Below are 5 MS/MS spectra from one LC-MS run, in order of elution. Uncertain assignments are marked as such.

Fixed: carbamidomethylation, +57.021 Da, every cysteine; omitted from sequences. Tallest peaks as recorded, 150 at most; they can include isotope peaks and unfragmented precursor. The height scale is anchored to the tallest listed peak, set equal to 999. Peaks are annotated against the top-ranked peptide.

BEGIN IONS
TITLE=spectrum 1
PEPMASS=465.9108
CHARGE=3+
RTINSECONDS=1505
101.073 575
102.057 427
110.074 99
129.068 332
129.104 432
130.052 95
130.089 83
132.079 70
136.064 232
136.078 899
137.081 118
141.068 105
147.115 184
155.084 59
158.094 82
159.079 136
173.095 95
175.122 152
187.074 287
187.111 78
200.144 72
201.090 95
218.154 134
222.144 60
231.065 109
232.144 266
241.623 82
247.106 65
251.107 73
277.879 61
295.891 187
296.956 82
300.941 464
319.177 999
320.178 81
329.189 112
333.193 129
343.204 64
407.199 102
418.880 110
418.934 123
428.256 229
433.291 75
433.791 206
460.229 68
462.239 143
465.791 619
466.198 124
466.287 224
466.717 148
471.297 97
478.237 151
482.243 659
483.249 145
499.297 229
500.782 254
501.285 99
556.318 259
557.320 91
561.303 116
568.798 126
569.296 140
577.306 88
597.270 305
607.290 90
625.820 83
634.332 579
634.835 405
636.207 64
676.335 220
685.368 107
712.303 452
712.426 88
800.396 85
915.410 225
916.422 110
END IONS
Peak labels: 175.122 y1 +R | 232.144 y2 +G | 333.193 y3 +T | 462.239 y4 +E | 561.303 y5 +V | 676.335 y6 +D | 500.782 y9²⁺ +PVK | 577.306 y10²⁺ +H[Oxidation] | 634.332 y11²⁺ +N | 129.068 b2 +GA | 158.094 y1-NH3 | 568.798 y10-NH3²⁺ | 625.820 y11-NH3²⁺ | 101.073 a2 | 460.229 parent-NH3³⁺ | 343.204 VKD internal | 102.057 imm E | 110.074 imm H | 501.285 y9²⁺ iso1 | 569.296 y10-NH3²⁺ iso1 | 634.835 y11²⁺ iso1
Ranked matches: {"GANH[Oxidation]PVKDVETGR": "more likely than not, 75%"}
Observed mass: 1394.711 Da

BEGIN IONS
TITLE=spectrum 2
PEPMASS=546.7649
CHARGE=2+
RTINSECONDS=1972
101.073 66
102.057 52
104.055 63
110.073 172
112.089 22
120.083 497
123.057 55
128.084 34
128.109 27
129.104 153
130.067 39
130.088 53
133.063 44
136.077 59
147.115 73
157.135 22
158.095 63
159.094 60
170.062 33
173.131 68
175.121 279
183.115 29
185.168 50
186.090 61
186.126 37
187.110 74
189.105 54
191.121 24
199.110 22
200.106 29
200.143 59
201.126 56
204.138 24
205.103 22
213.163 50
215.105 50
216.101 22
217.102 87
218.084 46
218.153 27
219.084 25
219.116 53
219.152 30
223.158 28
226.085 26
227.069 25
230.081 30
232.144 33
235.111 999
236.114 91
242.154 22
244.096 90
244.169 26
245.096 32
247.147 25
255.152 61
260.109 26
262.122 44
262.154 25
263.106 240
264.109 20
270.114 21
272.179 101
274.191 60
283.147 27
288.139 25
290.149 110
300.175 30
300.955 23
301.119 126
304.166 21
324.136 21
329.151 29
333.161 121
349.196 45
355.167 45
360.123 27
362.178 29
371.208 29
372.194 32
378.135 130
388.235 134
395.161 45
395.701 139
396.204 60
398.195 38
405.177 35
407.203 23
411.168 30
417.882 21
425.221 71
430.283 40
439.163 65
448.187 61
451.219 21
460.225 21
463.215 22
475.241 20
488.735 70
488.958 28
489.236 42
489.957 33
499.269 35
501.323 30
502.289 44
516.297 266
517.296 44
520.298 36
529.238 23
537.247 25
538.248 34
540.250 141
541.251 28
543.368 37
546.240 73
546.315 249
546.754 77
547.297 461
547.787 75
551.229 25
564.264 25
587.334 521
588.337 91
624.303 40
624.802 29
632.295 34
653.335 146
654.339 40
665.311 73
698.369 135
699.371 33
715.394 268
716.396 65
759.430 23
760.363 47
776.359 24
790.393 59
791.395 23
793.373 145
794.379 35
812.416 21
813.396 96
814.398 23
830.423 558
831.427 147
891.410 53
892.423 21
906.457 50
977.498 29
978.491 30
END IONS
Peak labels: 175.121 y1 +R | 274.191 y2 +V | 388.235 y3 +N | 516.297 y4 +Q | 587.334 y5 +A | 715.394 y6 +Q | 830.423 y7 +D | 977.498 y8 +F | 263.106 b2 +N[Deamidated]F | 378.135 b3 +D | 158.095 y1-NH3 | 371.208 y3-NH3 | 499.269 y4-NH3 | 698.369 y6-NH3 | 812.416 y7-H2O | 813.396 y7-NH3 | 407.203 y7-NH3²⁺ | 245.096 b2-H2O | 360.123 b3-H2O | 235.111 a2 | 538.248 parent-NH3²⁺ | 200.106 QA internal | 216.101 DQ-CO internal | 244.096 DQ internal | 101.073 imm Q | 112.089 imm R-NH3 | 120.083 imm F | 236.114 a2 iso1 | 264.109 b2 iso1 | 517.296 y4 iso1 | 588.337 y5 iso1 | 699.371 y6-NH3 iso1 | 716.396 y6 iso1 | 814.398 y7-NH3 iso1 | 831.427 y7 iso1
Ranked matches: {"N[Deamidated]FDQAQNVR": "almost certain, 99%"}
Mass error: +14.3 ppm | Protein match: Transcription termination/antitermination protein NusA (nusA, A0A1D2LU93) | Position in protein: 38-46 | Observed mass: 1091.515 Da

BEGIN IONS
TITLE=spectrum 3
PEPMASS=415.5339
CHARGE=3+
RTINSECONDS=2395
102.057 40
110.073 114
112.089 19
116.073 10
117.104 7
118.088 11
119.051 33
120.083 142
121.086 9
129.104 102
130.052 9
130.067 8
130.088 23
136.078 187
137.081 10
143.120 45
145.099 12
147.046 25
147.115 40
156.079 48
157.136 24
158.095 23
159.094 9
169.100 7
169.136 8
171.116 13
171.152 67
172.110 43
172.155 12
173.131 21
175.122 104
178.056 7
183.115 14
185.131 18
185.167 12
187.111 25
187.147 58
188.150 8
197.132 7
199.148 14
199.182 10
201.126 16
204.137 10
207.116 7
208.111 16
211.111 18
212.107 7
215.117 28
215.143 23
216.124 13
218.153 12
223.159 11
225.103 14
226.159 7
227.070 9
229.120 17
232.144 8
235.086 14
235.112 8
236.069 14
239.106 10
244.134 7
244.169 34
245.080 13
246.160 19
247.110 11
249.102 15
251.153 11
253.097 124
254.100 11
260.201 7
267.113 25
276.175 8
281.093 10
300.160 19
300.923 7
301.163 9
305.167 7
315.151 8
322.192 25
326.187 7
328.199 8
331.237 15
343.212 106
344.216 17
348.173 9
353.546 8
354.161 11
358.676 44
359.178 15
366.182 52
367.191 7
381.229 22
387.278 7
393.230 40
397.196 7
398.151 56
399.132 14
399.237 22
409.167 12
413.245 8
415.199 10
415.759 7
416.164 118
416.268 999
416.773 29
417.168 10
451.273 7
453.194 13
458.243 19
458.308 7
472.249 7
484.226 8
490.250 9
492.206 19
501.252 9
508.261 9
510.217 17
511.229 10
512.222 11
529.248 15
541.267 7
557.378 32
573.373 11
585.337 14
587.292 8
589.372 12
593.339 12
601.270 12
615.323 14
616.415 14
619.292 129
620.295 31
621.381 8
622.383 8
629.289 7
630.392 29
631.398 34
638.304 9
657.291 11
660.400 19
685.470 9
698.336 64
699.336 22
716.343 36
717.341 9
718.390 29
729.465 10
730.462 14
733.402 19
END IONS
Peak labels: 175.122 y1 +R | 322.192 y2 +F | 393.230 y3 +A | 508.261 y4 +D | 619.292 y5 +E[Dehydrated] | 716.343 y6 +P | 358.676 y6²⁺ | 541.267 y9²⁺ +DHL | 529.248 b4 | 158.095 y1-NH3 | 305.167 y2-NH3 | 490.250 y4-H2O | 698.336 y6-H2O | 398.151 b3-H2O | 453.194 b8-H2O²⁺ | 501.252 a4 | 366.182 DHL internal | 110.073 imm H | 112.089 imm R-NH3 | 120.083 imm F | 136.078 imm Y | 121.086 imm F iso1 | 137.081 imm Y iso1 | 359.178 y6²⁺ iso1 | 620.295 y5 iso1 | 699.336 y6-H2O iso1 | 717.341 y6 iso1
Ranked matches: {"YDHLPE[Dehydrated]DAFR": "about even, 45%", "YDHLPED[Dehydrated]AFR": "about even, 45%"}
Protein match: ATP synthase subunit beta (atpD, A0A2X0QPK8) | Position in protein: 448-457 | Observed mass: 1243.580 Da

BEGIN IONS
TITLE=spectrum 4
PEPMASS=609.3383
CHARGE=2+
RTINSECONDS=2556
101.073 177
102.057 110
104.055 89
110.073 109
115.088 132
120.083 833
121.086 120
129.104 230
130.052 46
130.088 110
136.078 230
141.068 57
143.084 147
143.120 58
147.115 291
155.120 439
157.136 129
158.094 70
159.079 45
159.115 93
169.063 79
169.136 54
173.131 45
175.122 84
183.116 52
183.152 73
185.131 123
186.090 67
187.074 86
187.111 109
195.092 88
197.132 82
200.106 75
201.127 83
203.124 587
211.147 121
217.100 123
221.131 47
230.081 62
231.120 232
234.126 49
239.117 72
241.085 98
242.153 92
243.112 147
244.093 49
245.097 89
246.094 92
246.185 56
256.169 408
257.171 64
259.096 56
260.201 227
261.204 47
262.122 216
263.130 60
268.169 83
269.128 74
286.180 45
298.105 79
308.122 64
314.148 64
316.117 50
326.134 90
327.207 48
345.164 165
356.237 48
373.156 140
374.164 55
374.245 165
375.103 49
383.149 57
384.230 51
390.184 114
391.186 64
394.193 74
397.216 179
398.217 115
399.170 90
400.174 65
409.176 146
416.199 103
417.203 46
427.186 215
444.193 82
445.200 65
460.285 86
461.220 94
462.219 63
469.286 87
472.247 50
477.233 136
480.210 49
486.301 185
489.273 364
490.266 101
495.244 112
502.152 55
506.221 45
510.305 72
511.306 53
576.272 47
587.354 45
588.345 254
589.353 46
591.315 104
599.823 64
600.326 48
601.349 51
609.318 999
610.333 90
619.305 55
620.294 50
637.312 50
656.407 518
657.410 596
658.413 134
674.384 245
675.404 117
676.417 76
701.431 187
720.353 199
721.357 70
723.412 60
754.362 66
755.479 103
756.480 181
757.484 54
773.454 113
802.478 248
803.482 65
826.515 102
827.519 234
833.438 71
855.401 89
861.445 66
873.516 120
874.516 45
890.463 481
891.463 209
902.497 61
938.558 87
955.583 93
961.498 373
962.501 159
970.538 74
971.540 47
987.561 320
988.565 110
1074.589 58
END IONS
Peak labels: 147.115 y1 +K | 260.201 y2 +L | 374.245 y3 +N | 489.273 y4 +N[Deamidated] | 588.345 y5 +V | 701.431 y6 +L | 802.478 y7 +T | 873.516 y8 +A | 987.561 y9 +N | 231.120 b2 +VM | 345.164 b3 +N | 416.199 b4 +A | 129.104 y1-H2O | 130.088 y1-NH3 | 356.237 y3-H2O | 472.247 y4-NH3 | 970.538 y9-NH3 | 203.124 a2 | 268.169 ATL-H2O internal | 286.180 ATL internal | 104.055 imm M | 261.204 y2 iso1 | 417.203 b4 iso1 | 589.353 y5 iso1 | 803.482 y7 iso1 | 874.516 y8 iso1 | 971.540 y9-NH3 iso1 | 988.565 y9 iso1
Ranked matches: {"VMNATLVN[Deamidated]NLK": "highly likely, 95%", "VMNATLVNN[Deamidated]LK": "less likely, 5%"}
Mass error: +11.1 ppm | Protein match: DNA topoisomerase 4 subunit A (parC, A0A1D2L5Y2) | Position in protein: 461-471 | Observed mass: 1216.662 Da

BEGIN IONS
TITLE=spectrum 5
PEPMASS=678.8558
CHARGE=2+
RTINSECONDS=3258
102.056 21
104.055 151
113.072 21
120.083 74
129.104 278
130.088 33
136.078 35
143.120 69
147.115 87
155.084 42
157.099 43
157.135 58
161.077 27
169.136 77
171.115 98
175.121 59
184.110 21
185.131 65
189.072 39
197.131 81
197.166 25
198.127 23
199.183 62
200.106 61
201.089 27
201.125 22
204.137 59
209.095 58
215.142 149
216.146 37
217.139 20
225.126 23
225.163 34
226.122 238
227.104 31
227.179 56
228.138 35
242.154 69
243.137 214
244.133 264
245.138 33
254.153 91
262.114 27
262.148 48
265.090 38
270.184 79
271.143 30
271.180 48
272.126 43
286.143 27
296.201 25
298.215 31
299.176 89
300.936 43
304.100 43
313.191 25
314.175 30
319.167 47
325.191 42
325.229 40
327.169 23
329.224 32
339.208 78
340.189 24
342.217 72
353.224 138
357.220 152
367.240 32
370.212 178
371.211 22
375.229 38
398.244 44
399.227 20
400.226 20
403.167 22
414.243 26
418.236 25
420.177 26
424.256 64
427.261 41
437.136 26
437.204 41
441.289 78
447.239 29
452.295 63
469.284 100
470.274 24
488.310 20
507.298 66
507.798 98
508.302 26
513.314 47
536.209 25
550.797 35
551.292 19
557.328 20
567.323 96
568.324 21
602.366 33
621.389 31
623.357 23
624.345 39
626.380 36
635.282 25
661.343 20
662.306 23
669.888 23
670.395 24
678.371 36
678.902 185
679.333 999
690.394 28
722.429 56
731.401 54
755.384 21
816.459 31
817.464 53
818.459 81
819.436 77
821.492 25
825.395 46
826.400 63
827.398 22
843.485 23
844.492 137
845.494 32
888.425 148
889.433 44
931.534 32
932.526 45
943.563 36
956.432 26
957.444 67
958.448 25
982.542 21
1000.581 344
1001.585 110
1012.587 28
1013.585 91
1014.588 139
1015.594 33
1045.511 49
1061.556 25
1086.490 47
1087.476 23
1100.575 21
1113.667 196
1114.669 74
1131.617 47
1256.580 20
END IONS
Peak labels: 265.090 y2 +MD | 437.136 y4 +DG | 536.209 y5 +V | 635.282 y6 +V | 888.425 y9 +PGV | 171.115 b2 +AV | 242.154 b3 +A | 313.191 b4 +A | 370.212 b5 +G | 469.284 b6 +V | 623.357 b8 +PG | 722.429 b9 +V | 821.492 b10 +V | 304.100 y3-H2O | 143.120 a2 | 342.217 a5 | 441.289 a6 | 104.055 imm M | 889.433 y9 iso1
Ranked matches: {"AVAAGVPGVVVDGMD": "more likely than not, 75%"}
Observed mass: 1355.697 Da

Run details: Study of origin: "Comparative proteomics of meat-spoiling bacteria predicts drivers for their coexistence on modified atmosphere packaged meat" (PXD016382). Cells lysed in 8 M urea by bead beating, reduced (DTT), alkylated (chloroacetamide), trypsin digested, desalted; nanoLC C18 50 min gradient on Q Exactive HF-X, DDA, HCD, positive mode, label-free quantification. Recorded for this sample: material: bacterial cells; medium: meat simulation medium; time: exponential growth phase. Peptides were produced with trypsin as the protease. Note that the data were acquired on Q Exactive HF-X with HCD fragmentation.